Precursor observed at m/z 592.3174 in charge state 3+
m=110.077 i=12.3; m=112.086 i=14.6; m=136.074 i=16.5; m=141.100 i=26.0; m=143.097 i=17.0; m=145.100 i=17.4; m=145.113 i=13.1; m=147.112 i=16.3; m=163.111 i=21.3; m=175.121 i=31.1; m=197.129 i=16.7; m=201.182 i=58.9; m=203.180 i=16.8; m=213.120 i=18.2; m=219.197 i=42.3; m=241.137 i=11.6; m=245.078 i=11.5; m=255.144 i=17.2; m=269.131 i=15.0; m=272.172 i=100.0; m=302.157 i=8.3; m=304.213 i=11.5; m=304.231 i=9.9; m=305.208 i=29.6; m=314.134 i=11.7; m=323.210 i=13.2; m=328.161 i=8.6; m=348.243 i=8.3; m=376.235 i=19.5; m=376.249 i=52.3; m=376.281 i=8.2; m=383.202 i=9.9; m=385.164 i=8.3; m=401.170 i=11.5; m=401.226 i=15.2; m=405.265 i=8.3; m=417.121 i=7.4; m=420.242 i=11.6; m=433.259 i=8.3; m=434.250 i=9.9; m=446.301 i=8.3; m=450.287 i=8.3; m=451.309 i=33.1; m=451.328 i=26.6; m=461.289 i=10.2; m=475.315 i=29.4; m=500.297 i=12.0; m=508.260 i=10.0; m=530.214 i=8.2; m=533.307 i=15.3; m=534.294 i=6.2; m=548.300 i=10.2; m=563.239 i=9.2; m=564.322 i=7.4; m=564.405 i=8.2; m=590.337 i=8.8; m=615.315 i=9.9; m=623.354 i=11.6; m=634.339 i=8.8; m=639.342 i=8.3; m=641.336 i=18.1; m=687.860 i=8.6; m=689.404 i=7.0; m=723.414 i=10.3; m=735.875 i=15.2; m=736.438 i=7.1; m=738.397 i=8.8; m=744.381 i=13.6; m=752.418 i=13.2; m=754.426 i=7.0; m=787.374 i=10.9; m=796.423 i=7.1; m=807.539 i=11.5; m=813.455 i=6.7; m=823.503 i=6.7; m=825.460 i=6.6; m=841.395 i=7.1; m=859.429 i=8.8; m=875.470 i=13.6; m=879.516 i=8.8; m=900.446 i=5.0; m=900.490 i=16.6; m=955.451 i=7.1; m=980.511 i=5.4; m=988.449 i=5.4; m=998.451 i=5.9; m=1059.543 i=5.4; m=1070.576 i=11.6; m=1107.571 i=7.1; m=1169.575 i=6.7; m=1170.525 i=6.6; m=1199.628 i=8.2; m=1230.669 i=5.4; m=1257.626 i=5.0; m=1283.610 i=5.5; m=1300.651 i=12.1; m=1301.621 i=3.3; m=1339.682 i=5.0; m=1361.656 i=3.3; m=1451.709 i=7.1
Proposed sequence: (+304.21)-AVLGDDEITREPR
Confidence: 0.99
Next best: none
Elemental formula: C68[13C]7H127N22[15N]O26
Mass error: -12.6 ppm
Share of listed intensity explained: 26%
Backbone bonds with an ion: 6 of 12
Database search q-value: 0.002
Protein match: Disks large homolog 1 (Dlg1, Q62696)
Protein positions: 452-464
Species: Rattus norvegicus
Observed mass: 1773.930 Da
Fragment ions:
175.12,y1
272.17,y2
900.49,y7
508.26,y8^2
1300.65,y11
376.25,b1
475.32,b2
875.47,b6
255.14,y2-NH3
383.20,y3-H2O
641.34,y5-NH3
754.43,y6-NH3
1170.53,y10-NH3
1283.61,y11-NH3
417.12,int. GDDE
112.09,imm. R-NH3

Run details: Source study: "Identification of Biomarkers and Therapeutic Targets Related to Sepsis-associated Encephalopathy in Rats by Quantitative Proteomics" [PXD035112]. Source species: Rattus norvegicus. Whole brains (3 pooled per tube) lysed in SDS buffer, reduced, alkylated, trypsin digested, iTRAQ 8-plex labelled, high-pH reversed-phase fractionated into 12 fractions, nano-LC C18 with data-dependent acquisition on a TripleTOF 5600. Sample conditions: strain: Sprague-Dawley; material: whole brain tissue; time: 24 h after surgery; mixed groups: cecal ligation and puncture sepsis and sham surgery. Peptides were generated by digestion with trypsin. Instrument of acquisition: TripleTOF 5600.